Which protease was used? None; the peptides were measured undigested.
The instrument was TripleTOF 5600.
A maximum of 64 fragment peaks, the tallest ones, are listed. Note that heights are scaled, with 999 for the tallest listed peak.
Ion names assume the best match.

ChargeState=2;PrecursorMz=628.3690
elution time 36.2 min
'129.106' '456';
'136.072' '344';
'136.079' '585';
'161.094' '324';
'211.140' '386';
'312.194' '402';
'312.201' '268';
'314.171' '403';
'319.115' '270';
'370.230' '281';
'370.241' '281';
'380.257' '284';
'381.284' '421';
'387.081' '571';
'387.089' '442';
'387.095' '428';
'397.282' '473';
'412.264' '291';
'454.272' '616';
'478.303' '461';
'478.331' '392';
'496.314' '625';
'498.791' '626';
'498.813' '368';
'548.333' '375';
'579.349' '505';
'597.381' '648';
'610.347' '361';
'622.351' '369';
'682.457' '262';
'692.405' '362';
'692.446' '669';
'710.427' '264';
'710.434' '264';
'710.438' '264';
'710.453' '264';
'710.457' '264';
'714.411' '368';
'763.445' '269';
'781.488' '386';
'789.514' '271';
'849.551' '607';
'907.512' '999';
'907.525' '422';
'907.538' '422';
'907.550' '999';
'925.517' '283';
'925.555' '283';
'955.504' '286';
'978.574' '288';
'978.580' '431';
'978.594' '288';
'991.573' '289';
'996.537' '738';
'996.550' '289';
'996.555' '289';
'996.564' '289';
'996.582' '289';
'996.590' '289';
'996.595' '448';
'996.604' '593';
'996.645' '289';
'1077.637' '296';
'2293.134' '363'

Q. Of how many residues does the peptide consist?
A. 14 residues in total.

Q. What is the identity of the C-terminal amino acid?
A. Alanine, written A.

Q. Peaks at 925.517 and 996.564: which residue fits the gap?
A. A gap of 71.047 fits alanine (A), residue mass 71.037.

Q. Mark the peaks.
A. 161.094 -> y2 +AA | 312.194 -> b3 +TPI | 496.314 -> b5 +IA | 597.381 -> b6 +T | 710.438 -> b7 +L | 781.488 -> b8 +A | 925.517 -> b10 +SG | 996.564 -> b11 +A | 478.303 -> b5-H2O | 579.349 -> b6-H2O | 692.446 -> b7-H2O | 763.445 -> b8-H2O | 907.525 -> b10-H2O | 978.574 -> b11-H2O | 1077.637 -> b12-H2O | 682.457 -> a7

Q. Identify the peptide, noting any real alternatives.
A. TPIIATLASGAVAA
Match probability: 99%

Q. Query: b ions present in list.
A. b3, b5, b6, b7, b8, b10 and b11.

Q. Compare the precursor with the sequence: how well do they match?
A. We calculate m/z 628.3665, so the error is +4.1 ppm.